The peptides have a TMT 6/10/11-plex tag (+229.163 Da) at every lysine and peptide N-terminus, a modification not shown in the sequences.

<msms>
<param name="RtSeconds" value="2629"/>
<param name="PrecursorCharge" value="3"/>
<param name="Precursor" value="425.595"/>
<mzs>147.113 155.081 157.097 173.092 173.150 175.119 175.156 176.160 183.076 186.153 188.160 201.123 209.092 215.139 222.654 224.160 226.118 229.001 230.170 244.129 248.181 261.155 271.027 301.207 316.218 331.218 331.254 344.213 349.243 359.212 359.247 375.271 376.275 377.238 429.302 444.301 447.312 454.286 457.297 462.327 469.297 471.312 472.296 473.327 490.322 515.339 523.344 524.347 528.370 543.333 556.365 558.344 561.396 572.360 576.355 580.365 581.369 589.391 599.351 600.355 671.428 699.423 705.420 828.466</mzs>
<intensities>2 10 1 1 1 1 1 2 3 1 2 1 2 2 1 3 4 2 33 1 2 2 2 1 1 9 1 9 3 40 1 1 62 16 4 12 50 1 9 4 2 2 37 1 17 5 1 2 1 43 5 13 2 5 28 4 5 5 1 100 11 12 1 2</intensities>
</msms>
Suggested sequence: EIAGVEAK - 0.99
Modified residues: only the fixed ones
Calculated mass: 1273.7647 Da
Order taken from the database: none
Fragment matches: 157.097 [int. GV]; 224.160 [y2²⁺]; 230.170 [intact tag]; 331.218 [a1]; 359.212 [b1]; 359.247 [y1-NH3]; 376.275 [y1]; 429.302 [y2-H2O]; 444.301 [a2]; 447.312 [y2]; 454.286 [b2-H2O]; 472.296 [b2]; 515.339 [a3]; 543.333 [b3]; 558.344 [y3-H2O]; 572.360 [a4]; 576.355 [y3]; 600.355 [b4]; 671.428 [a5]; 699.423 [b5]; 828.466 [b6]

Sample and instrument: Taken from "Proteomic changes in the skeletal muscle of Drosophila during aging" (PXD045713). Source organism: Drosophila melanogaster. Sample details: run type: fraction series; strain: w1118; material: thorax (skeletal muscle), male; mixed conditions: age 1 week and 8 weeks; fraction: 10. Cleavage enzyme: trypsin. Setup: Orbitrap Fusion, HCD.